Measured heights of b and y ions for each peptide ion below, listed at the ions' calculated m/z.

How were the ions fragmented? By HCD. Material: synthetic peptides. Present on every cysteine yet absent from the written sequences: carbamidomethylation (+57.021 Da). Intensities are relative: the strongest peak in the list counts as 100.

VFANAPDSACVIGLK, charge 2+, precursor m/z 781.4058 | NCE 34
147.113 32 y1+
247.144 47 b2+
260.197 9 y2+
317.218 17 y3+
318.181 12 b3+
430.302 13 y4+
432.224 9 b4+
503.261 9 b5+
529.371 7 y5+
530.279 15 y10++
689.401 10 y6+
847.471 17 y8+
962.498 10 y9+
1059.550 100 y10+
1130.587 14 y11+
1244.630 12 y12+
1315.667 13 y13+

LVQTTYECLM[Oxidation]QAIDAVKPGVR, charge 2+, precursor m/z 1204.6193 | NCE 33
175.119 21 y1+
213.160 13 b2+
341.218 14 b3+
428.262 100 y4+
442.266 14 b4+
556.357 46 y5+
655.425 17 y6+
726.462 39 y7+
841.489 32 y8+
954.573 16 y9+
1025.610 12 y10+
1153.669 17 y11+

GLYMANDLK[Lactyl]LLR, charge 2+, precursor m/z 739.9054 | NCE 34
171.113 12 b2+
175.119 27 y1+
288.203 12 y2+
334.176 36 b3+
401.287 17 y3+
465.217 1 b4+
601.403 18 y4+
714.487 36 y5+
829.514 20 y6+
943.557 54 y7+
1014.594 100 y8+
1145.635 57 y9+
1308.698 14 y10+

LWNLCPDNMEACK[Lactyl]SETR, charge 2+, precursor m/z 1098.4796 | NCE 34
175.119 23 y1+
276.167 24 y2+
300.171 90 b2+
414.214 100 b3+
492.241 24 y4+
527.298 16 b4+
1896.788 14 y15+

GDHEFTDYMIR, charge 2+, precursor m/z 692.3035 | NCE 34
175.119 100 y1+
288.203 9 y2+
310.115 62 b3+
344.140 4 b6++
439.157 34 b4+
582.307 45 y4+
586.226 3 b5+
697.334 9 y5+
798.381 23 y6+
945.450 42 y7+
1074.492 20 y8+
1211.551 20 y9+

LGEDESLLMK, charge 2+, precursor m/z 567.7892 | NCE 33
147.113 23 y1+
171.113 29 b2+
278.153 21 y2+
300.155 7 b3+
391.237 27 y3+
415.182 4 b4+
504.321 6 y4+
544.225 1 b5+
591.353 21 y5+
631.257 6 b6+
720.396 15 y6+
744.341 7 b7+
835.423 33 y7+
964.466 27 y8+
1021.487 100 y9+

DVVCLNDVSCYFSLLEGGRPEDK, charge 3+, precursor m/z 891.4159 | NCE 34
147.113 8 y1+
215.103 100 b2+
262.140 11 y2+
314.171 26 b3+
379.693 2 y7++
444.215 2 y8++
474.202 10 b4+
488.235 19 y4+
500.757 2 y9++
557.299 2 y10++
587.286 2 b5+
674.349 2 y12++
701.358 7 y6+
755.880 4 y13++
758.379 51 y7+
835.896 6 y14++
879.412 19 y15++
887.422 48 y8+
915.424 3 b8+
928.946 13 y16++
986.459 12 y17++
1000.506 54 y9+
1043.481 23 y18++
1100.023 17 y19++
1113.590 24 y10+
1180.038 13 y20++
1200.622 49 y11+
1229.573 3 y21++
1347.690 36 y12+
1510.754 18 y13+
1670.784 10 y14+
1757.816 28 y15+
1856.885 3 y16+